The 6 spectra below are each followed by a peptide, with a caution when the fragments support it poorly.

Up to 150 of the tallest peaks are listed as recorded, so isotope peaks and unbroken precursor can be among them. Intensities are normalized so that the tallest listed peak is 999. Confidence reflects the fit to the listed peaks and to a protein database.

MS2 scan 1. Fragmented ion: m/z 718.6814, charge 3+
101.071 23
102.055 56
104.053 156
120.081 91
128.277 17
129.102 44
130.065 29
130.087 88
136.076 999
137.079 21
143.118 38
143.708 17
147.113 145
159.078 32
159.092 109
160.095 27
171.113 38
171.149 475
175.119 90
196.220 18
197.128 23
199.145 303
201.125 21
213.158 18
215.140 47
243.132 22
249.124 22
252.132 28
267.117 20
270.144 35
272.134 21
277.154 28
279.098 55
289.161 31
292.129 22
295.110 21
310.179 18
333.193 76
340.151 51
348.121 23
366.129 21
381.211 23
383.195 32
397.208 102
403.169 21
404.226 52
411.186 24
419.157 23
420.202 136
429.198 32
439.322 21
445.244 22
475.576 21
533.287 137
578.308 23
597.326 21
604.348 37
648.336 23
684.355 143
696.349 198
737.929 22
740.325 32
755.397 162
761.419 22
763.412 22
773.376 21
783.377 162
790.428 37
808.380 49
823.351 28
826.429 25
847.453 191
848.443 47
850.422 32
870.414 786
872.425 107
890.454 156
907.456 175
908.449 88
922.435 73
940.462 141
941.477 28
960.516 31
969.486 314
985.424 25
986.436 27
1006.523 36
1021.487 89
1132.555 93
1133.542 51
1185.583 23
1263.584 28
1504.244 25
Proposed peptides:
- VVYGASALEMYVSSYLMNR picked at isotope +1 | very likely
Elemental formula: C96H149N23O29S2; Share of listed intensity explained: 59%; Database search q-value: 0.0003; Taxon: Trypanosoma brucei; Observed mass: 2153.022 Da (M+1 peak)
Labelled peaks: [(102.055, "E immonium"), (104.053, "M immonium"), (136.076, "Y immonium"), (137.079, "Y immonium iso1"), (159.078, "int(AS)"), (171.149, "a2"), (175.119, "y1"), (199.145, "b2"), (215.140, "int(LE-CO)"), (243.132, "int(LE)"), (267.117, "int(MY-CO)"), (272.134, "y2-NH3"), (277.154, "int(YL)"), (289.161, "y2"), (292.129, "int(YGA)"), (295.110, "int(MY)"), (383.195, "y6-H2O^2+"), (403.169, "y3-NH3"), (420.202, "y3"), (533.287, "y4"), (648.336, "b7"), (696.349, "y5"), (761.419, "b8"), (783.377, "y6"), (870.414, "y7"), (890.454, "b9"), (969.486, "y8"), (1021.487, "b10"), (1132.555, "y9"), (1263.584, "y10")]

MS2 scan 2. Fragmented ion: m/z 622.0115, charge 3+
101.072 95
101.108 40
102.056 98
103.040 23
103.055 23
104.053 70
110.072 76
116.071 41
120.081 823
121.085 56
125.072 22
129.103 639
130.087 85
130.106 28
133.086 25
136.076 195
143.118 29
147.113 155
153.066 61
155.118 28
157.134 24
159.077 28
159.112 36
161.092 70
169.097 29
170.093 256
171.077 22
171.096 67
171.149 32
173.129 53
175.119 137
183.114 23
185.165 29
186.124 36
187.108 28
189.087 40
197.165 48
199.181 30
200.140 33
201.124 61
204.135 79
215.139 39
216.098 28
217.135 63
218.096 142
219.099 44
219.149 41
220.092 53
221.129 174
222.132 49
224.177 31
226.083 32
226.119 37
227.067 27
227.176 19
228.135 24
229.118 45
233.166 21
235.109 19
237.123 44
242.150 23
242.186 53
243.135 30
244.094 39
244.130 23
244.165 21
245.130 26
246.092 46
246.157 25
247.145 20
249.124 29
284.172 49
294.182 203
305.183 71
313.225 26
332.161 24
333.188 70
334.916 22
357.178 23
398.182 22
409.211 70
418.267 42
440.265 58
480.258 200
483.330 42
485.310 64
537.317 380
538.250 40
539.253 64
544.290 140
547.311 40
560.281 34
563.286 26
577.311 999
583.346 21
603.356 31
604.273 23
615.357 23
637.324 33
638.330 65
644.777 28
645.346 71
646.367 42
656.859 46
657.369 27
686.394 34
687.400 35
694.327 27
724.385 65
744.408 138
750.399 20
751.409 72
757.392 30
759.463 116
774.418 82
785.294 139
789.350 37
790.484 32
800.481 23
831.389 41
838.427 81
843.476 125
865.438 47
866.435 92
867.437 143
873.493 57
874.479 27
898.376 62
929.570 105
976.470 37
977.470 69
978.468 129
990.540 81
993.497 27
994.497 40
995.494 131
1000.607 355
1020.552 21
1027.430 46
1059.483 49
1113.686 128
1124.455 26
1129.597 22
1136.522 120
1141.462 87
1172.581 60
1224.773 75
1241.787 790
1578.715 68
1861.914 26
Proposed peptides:
- DKLFVGNVFVVTPYHK picked at isotope +1 | near certain
Elemental formula: C90H135N21O22; Share of listed intensity explained: 25%; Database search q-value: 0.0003; Taxon: Trypanosoma brucei; Observed mass: 1863.013 Da (M+1 peak)
Labelled peaks: [(101.108, "K immonium"), (110.072, "H immonium"), (120.081, "F immonium"), (121.085, "F immonium iso1"), (129.103, "y1-H2O"), (130.087, "y1-NH3"), (130.106, "y1-H2O iso1"), (136.076, "Y immonium"), (147.113, "y1"), (226.119, "b2-H2O"), (244.130, "b2"), (284.172, "y2"), (398.182, "int(PYH)"), (544.290, "y4"), (603.356, "b5"), (645.346, "y5"), (744.408, "y6"), (757.392, "b7-NH3"), (774.418, "b7"), (843.476, "y7"), (873.493, "b8"), (990.540, "y8"), (1020.552, "b9")]

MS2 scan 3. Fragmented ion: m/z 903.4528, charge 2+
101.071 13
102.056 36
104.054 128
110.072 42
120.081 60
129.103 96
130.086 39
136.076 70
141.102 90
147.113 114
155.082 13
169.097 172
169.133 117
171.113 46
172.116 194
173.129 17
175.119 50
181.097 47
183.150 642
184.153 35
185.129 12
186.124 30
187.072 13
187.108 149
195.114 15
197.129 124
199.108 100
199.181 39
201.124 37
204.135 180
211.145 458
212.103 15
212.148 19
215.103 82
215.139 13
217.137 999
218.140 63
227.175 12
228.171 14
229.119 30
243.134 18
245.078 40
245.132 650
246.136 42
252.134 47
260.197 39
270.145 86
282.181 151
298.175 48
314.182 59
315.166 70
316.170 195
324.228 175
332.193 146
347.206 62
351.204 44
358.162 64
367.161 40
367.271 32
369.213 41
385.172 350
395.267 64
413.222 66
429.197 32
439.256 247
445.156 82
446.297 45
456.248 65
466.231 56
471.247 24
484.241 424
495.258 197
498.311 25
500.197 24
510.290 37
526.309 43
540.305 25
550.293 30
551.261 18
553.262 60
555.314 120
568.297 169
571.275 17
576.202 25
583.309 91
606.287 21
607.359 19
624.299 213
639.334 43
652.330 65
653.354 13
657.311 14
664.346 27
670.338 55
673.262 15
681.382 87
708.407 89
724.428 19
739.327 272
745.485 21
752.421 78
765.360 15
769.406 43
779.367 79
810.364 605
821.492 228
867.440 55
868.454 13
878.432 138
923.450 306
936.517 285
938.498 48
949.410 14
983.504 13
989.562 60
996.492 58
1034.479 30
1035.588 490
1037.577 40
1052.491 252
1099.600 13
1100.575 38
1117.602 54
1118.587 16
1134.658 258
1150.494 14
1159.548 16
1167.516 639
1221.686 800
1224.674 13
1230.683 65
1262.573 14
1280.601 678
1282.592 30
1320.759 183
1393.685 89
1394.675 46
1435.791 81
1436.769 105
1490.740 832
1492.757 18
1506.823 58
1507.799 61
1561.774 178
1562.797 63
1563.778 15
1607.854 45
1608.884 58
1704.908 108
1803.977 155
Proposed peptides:
- DVDDMLQEDSLVSVLK | toss-up
Observed mass: 1804.891 Da
Labelled peaks: [(101.071, "Q immonium"), (102.056, "E immonium"), (104.054, "M immonium"), (129.103, "y1-H2O"), (130.086, "y1-NH3"), (147.113, "y1"), (187.108, "a2"), (215.103, "b2"), (260.197, "y2"), (445.156, "b4"), (446.297, "y4"), (550.293, "y10-H2O^2+"), (576.202, "b5"), (681.382, "y12^2+"), (745.485, "y7"), (989.562, "y9"), (1099.600, "y10-H2O"), (1100.575, "y10-NH3"), (1117.602, "y10"), (1230.683, "y11")]

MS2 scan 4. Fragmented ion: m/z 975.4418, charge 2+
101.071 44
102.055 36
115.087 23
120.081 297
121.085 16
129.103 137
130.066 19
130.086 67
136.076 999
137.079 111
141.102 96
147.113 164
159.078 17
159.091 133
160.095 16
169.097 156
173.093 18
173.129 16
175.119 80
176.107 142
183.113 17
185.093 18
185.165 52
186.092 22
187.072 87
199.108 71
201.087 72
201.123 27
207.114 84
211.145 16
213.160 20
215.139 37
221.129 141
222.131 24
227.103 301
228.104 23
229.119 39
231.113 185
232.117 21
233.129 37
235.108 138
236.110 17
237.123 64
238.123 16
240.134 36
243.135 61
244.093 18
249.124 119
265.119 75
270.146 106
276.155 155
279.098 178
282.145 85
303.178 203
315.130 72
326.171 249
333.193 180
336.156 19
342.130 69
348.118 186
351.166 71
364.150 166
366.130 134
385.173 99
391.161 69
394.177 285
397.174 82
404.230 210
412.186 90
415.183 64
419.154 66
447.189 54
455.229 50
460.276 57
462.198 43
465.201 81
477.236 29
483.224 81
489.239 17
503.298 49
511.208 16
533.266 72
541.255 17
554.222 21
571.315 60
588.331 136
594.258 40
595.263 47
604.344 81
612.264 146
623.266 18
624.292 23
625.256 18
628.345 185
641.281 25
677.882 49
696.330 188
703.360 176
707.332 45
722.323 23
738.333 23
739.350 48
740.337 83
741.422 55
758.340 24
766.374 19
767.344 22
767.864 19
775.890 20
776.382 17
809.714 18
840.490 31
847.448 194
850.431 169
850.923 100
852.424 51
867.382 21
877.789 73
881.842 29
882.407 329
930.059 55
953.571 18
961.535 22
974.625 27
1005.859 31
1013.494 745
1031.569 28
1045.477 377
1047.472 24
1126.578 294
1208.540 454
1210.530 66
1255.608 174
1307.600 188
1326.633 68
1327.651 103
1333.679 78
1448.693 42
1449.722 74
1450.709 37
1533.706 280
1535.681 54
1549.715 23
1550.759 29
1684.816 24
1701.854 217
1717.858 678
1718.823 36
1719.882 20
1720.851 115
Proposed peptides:
- EGLDPEVYYWYTEQR picked at isotope +2 | near certain
Elemental formula: C90H122N20O29; Share of listed intensity explained: 28%; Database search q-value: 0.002; Taxon: Trypanosoma brucei; Observed mass: 1948.869 Da (M+2 peak)
Labelled peaks: [(101.071, "Q immonium"), (102.055, "a1"), (136.076, "Y immonium"), (137.079, "Y immonium iso1"), (159.078, "a2"), (159.091, "W immonium"), (160.095, "W immonium iso1"), (175.119, "y1"), (187.072, "b2"), (282.145, "b3-H2O"), (303.178, "y2"), (326.171, "int(LDP)"), (342.130, "int(DPE)"), (397.174, "b4-H2O"), (415.183, "b4"), (489.239, "int(PEVY)"), (533.266, "y4"), (623.266, "b6-H2O"), (641.281, "b6"), (696.330, "y5"), (882.407, "y6"), (1045.477, "y7"), (1208.540, "y8"), (1307.600, "y9"), (1533.706, "y11")]

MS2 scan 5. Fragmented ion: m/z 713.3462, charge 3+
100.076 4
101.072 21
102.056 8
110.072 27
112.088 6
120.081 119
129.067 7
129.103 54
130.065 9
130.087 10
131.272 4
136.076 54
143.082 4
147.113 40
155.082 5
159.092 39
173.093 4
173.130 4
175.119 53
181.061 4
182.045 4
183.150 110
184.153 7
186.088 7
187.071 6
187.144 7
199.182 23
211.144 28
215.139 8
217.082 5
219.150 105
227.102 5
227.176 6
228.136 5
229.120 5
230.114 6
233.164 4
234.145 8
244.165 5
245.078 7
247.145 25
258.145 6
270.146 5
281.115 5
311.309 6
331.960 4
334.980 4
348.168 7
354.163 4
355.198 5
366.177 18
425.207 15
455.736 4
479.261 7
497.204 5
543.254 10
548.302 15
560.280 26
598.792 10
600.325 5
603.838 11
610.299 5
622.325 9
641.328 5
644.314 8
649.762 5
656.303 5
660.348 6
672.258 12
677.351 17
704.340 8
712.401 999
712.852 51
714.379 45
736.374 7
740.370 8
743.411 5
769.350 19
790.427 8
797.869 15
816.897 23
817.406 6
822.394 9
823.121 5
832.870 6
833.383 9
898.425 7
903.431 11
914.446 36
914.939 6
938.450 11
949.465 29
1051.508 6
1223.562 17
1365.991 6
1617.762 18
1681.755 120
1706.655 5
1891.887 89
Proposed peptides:
- FVPISGWQGDNM(+15.99)IEK(+57.02)SEK | likely
Observed mass: 2137.017 Da
Labelled peaks: [(101.072, "Q immonium"), (102.056, "E immonium"), (120.081, "F immonium"), (129.103, "y1-H2O"), (130.087, "y1-NH3"), (147.113, "y1"), (159.092, "W immonium"), (173.093, "y3-H2O^2+"), (183.150, "int(PI-CO)"), (184.153, "int(PI-CO) iso1"), (186.088, "int(QG)"), (211.144, "int(PI)"), (217.082, "int(SE)"), (219.150, "a2"), (247.145, "b2"), (258.145, "y2-H2O"), (355.198, "int(PISG)"), (548.302, "y4"), (677.351, "y5"), (769.350, "y12^2+"), (790.427, "y6"), (797.869, "y13^2+"), (832.870, "y14-NH3^2+"), (1051.508, "y8"), (1223.562, "y10"), (1617.762, "y14-CH4SO"), (1681.755, "y14"), (1891.887, "y16")]

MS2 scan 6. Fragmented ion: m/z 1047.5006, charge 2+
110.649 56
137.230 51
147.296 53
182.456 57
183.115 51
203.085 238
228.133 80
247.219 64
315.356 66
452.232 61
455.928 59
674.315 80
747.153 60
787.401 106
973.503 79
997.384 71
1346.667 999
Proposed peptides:
- AMVTDTEPEFSVLGEGGQAR | very likely
Elemental formula: C88H140N24O33S; Error: +6.3 ppm; Share of listed intensity explained: 67%; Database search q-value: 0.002; Taxon: Trypanosoma brucei; Observed mass: 2092.987 Da
Labelled peaks: [(203.085, "b2"), (674.315, "y7"), (787.401, "y8"), (973.503, "y10"), (1346.667, "y13")]

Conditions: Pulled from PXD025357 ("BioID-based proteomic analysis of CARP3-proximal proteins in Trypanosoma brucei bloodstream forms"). Species sampled: Trypanosoma brucei. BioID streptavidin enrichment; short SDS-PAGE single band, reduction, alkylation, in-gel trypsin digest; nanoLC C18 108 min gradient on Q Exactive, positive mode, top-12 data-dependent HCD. The proteins were cleaved with trypsin. Instrument = Q Exactive. Where isotope peaks gave a fragment's charge, it was converted to its singly charged m/z.